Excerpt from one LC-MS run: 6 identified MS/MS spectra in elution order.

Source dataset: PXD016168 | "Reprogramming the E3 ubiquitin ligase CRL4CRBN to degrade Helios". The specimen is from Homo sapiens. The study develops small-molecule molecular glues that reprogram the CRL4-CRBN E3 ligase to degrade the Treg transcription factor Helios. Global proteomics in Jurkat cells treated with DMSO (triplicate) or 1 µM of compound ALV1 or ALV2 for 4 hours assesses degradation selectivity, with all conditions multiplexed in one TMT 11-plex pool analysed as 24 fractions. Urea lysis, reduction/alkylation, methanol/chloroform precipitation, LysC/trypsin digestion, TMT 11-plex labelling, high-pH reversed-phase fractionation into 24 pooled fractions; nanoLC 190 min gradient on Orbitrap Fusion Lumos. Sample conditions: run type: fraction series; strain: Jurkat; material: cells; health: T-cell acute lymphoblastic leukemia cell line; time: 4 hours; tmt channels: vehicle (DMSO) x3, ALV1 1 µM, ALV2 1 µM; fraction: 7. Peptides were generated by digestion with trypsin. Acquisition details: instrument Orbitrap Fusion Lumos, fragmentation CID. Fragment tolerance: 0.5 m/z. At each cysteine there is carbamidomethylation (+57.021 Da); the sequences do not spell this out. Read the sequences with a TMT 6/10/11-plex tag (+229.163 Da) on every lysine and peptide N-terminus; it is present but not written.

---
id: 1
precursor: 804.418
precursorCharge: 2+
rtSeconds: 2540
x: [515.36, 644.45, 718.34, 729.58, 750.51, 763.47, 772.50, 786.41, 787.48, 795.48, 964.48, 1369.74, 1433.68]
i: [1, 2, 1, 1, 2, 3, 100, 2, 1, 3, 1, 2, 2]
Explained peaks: y_7+ 718.34, y_9+ +M[Oxidation]V 964.48, b_3+ +TAL 515.36, b_4+ +E 644.45, b_12+ 1433.68, a_5+ 763.47, p-H2O++ 795.48
Best match: TALEM[Oxidation]VQAAGTDR
Probability: 0.90
Explained intensity: 11%

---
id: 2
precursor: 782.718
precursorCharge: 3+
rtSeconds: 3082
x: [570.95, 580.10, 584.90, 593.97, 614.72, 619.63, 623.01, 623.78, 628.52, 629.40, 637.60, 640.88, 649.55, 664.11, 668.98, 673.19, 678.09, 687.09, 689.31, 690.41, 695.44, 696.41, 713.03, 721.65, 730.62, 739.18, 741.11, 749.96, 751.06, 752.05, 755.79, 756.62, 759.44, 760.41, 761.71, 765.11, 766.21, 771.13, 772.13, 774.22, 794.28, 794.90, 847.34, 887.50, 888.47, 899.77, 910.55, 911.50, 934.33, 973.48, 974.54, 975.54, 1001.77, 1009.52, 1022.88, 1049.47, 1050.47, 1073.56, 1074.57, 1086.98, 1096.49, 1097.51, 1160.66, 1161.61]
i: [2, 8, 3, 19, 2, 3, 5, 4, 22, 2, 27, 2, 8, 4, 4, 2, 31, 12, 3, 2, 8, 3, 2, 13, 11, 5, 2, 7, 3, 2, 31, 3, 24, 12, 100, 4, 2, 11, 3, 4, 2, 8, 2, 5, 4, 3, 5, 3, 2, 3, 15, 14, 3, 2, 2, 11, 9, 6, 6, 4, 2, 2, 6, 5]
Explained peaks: y_6+ 759.44, y_7+ +Q 887.50, y_8+ +S 974.54, y_9+ +V 1073.56, y_10+ +S 1160.66, b_4+ 689.31, b_6+ +GT 847.34, b_8+ +SD 1049.47, b_9++ +H 593.97, b_10++ +S 637.60, b_11++ +V 687.09, b_12++ +S 730.62, b_10-H2O++ 628.52, b_11-H2O++ 678.09, b_12-H2O++ 721.65, b_4+ isotope 690.41, y_6+ isotope 760.41, y_7+ isotope 888.47, b_8+ isotope 1050.47, y_10+ isotope 1161.61
Best match: DSAWGTSDHSVSQPIM[Oxidation]VQR
Probability: 0.99
Explained intensity: 45%

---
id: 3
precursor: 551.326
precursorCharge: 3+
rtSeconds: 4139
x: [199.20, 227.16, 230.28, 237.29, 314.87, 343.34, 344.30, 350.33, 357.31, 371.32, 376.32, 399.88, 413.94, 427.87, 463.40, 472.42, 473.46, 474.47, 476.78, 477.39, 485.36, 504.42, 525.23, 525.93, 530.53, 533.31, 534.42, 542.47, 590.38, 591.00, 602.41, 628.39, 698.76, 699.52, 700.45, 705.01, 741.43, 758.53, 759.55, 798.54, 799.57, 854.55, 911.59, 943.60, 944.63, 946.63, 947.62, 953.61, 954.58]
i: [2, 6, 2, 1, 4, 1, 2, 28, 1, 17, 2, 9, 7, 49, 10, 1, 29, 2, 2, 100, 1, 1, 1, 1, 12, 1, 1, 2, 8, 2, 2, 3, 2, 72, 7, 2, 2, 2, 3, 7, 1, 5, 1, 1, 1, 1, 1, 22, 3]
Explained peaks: y_1+ +K 376.32, y_2+ +P 473.46, y_4+ +PE 699.52, y_4++ 350.33, y_5+ +V 798.54, y_5++ 399.88, b_3+ +CTH 628.39, b_3++ 314.87, b_4+ +L 741.43, b_4++ 371.32, b_5+ +I 854.55, b_5++ 427.87, b_6+ +V 953.61, b_6++ 477.39, b_8++ +PE 590.38, a_2+ 463.40, y_2+ isotope 474.47, y_4+ isotope 700.45, y_5+ isotope 799.57, b_6+ isotope 954.58
Best match: CTHLIVPEPK
Probability: 0.99
Explained intensity: 85%

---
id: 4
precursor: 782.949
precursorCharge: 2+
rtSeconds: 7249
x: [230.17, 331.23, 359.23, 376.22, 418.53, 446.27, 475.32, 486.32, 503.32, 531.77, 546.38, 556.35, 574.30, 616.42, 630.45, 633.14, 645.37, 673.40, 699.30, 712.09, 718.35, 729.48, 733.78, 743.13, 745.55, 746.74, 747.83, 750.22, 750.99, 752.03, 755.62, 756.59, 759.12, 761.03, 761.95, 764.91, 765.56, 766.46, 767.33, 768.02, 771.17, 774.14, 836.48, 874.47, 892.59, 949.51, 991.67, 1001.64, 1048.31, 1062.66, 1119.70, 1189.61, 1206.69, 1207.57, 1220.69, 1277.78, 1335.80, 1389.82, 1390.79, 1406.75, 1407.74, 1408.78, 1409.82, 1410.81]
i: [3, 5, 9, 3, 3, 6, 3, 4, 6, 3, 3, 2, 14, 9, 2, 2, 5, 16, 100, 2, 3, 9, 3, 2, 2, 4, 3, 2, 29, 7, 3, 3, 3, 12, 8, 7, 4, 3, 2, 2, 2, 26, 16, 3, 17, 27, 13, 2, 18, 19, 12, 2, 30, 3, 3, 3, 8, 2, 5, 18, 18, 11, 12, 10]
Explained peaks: y_5+ 503.32, y_6+ +L 616.42, y_7+ +L 729.48, y_8+ +Y 892.59, y_9+ +V 991.67, y_11+ +SQ 1206.69, b_1+ +E 359.23, b_3+ +SQ 574.30, b_4+ +V 673.40, b_5+ +Y 836.48, b_6+ +L 949.51, b_7+ +L 1062.66, b_9+ +GT 1220.69, b_10+ +G 1277.78, b_11+ +L 1390.79, y_5-NH3+ 486.32, y_8-H2O+ 874.47, y_11-NH3+ 1189.61, b_3-H2O+ 556.35, a_1+ 331.23, a_3+ 546.38, a_4+ 645.37, y_10+ or b_8+ 1119.70, p-H2O++ 774.14, y_11+ isotope 1207.57
Best match: ESQVYLLGTGLR
Probability: 0.99
Explained intensity: 44%

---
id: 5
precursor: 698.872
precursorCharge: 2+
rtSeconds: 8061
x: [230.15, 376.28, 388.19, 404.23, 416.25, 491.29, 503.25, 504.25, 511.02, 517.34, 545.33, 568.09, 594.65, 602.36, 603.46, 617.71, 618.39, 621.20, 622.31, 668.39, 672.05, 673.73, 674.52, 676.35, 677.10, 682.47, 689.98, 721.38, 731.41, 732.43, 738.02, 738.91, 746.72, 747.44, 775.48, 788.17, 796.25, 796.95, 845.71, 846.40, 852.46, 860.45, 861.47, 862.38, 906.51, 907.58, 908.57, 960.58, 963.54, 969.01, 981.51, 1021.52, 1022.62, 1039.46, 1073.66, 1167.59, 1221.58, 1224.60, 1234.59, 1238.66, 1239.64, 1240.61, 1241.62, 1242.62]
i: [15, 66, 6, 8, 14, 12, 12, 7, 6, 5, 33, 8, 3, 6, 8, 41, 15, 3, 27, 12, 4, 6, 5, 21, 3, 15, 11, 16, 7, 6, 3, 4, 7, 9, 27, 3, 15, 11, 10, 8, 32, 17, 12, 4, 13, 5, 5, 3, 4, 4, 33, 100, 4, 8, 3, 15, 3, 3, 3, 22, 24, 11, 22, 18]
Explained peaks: y_1+ +K 376.28, y_2+ +D 491.29, y_3+ +M 622.31, y_4+ +V 721.38, y_5+ +M 852.46, y_6+ +E 981.51, b_1+ +W 416.25, b_2+ +E 545.33, b_3+ +M 676.35, b_4+ +V 775.48, b_5+ +M 906.51, b_6+ +D 1021.52, y_6-H2O+ 963.54, a_1+ 388.19, a_2+ 517.34, a_4+ 747.44, p-H2O++ 689.98, b_5+ isotope 907.58, b_6+ isotope 1022.62
Best match: WEMVMDK
Probability: 0.99
Explained intensity: 51%

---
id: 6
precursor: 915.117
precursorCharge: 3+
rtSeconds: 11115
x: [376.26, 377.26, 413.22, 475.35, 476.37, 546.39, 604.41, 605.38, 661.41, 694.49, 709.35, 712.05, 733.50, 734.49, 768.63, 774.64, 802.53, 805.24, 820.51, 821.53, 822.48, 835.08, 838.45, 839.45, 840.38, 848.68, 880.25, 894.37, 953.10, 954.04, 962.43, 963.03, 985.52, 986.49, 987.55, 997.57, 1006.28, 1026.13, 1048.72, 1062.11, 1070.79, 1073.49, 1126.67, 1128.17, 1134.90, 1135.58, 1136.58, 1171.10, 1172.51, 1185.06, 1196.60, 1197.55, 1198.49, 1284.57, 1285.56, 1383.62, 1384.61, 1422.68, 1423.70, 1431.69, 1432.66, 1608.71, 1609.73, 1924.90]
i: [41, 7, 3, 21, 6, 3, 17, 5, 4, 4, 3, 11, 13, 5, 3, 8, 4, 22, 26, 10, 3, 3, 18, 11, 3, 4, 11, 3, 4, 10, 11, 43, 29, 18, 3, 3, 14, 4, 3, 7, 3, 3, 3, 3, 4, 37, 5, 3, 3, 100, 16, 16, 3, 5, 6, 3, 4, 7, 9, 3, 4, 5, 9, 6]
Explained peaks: y_1+ +K 376.26, y_2+ +V 475.35, y_3+ +E 604.41, y_4+ +E 733.50, y_5+ +S 820.51, y_7+ +EV 1048.72, y_8+ +S 1135.58, y_9++ +W 661.41, y_11++ +PE 774.64, y_13++ +PN 880.25, b_3+ +MGQ 546.39, b_4+ +Y 709.35, b_5+ +E 838.45, b_6+ +F 985.52, b_8+ +PN 1196.60, b_10+ +PE 1422.68, b_10++ 712.05, b_11+ +W 1608.71, b_11++ 805.24, b_14++ +SEV 962.43, b_15++ +S 1006.28, y_5-H2O+ 802.53, y_1+ isotope 377.26, y_2+ isotope 476.37, y_3+ isotope 605.38, y_4+ isotope 734.49, y_5+ isotope 821.53, b_5+ isotope 839.45, b_6+ isotope 986.49, y_8+ isotope 1136.58
Best match: MGQYEFPNPEWSEVSEEVK
Probability: 0.99
Explained intensity: 58%